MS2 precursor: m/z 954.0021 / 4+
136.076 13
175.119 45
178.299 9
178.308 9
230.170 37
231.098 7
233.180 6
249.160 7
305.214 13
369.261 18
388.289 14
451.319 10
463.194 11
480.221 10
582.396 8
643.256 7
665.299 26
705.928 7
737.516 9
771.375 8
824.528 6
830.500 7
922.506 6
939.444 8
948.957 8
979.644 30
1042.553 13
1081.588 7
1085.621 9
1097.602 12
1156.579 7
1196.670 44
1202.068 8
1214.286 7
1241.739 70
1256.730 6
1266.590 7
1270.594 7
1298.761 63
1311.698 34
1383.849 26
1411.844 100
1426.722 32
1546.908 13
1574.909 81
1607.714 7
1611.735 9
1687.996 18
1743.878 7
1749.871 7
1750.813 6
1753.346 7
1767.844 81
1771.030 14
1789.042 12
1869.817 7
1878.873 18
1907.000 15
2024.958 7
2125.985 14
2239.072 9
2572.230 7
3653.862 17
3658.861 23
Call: (tmtpro)-K(tmtpro)LEFDGLYITEQPEDDDVK(tmtpro)GQW(kyn)DR [90%]
PTMs: a TMTpro tag on the N-terminus, a TMTpro tag on K1, a TMTpro tag on K19 and oxidation to kynurenine on W22; Chemical formula: C151[13C]21H265N35[15N]6O55; Theoretical neutral mass: 3811.9726 Da; Mass error: +1.7 ppm; Source protein: Ryanodine receptor 1 (Ryr1, E9PZQ0); Taxon: Mus musculus; Neutral mass: 3811.979 Da
Fragment assignments: 136.076 [imm Y], 175.119 [y(1)], 231.098 [int. TE], 305.214 [intact tag], 369.261 [b(1) 2+], 463.194 [y(3)-NH3], 480.221 [y(3)], 665.299 [y(5)], 737.516 [b(1)], 771.375 [y(10) 2+], 939.444 [y(13)-H2O 2+], 979.644 [b(3)], 1097.602 [y(6)], 1196.670 [y(7)], 1241.739 [b(5)], 1298.761 [b(6)], 1311.698 [y(8)], 1383.849 [a(7)], 1411.844 [b(7)], 1426.722 [y(9)], 1546.908 [a(8)], 1574.909 [b(8)], 1687.996 [b(9)], 1750.813 [y(12)-NH3], 1767.844 [y(12)], 1771.030 [b(10)-H2O], 1789.042 [b(10)], 1878.873 [y(13)-NH3], 1907.000 [prec 2+], 2024.958 [y(14)], 2125.985 [y(15)], 2239.072 [y(16)], 2572.230 [y(19)]

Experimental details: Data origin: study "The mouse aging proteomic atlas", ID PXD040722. The origin of the sample is Mus musculus. Conditions of this sample: strain: C57BL/6J; genotype: wild type; mixed in run: ages 6, 15, 24 and 30 months. Proteolysis was carried out with trypsin. Instrument = Orbitrap Fusion Lumos.